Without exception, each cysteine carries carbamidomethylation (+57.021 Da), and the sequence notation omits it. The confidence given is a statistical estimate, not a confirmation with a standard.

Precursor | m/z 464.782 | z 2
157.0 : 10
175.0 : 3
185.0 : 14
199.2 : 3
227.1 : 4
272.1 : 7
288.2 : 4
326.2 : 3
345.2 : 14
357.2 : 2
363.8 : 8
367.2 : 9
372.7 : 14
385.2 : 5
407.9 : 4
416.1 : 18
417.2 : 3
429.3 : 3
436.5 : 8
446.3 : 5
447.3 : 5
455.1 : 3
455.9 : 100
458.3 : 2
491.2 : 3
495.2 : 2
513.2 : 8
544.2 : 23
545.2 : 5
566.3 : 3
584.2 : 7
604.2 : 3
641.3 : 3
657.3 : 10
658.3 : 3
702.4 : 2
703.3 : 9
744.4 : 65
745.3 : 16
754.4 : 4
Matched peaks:
157.0  a2 or y1-H2O
175.0  y1
185.0  b2
272.1  b3
288.2  y2
345.2  y3
357.2  a4
367.2  b4-H2O
372.7  y7(2+)
385.2  b4
416.1  y4
417.2  y4 iso1
429.3  y8(2+)
455.9  parent-H2O(2+)
495.2  b5-H2O
513.2  b5
544.2  y5
545.2  y5 iso1
566.3  b6-H2O
584.2  b6
641.3  b7
657.3  y6
658.3  y6 iso1
744.4  y7
745.3  y7 iso1
754.4  b8
Proposed sequence: ALSLQAGLR
Confidence: 0.99
PTMs: none
Chemical formula: C40H73N13O12
Theoretical neutral mass: 927.5502 Da
Matched intensity: 86%
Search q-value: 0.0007
Cleavage: one end was not made by the enzyme

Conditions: Recorded for this sample: run type: standard; material: synthetic tryptic peptide pool. Measured on Orbitrap Fusion ETD (CID). Fragment m/z values are accurate only to about 0.5. Source: synthetic peptides.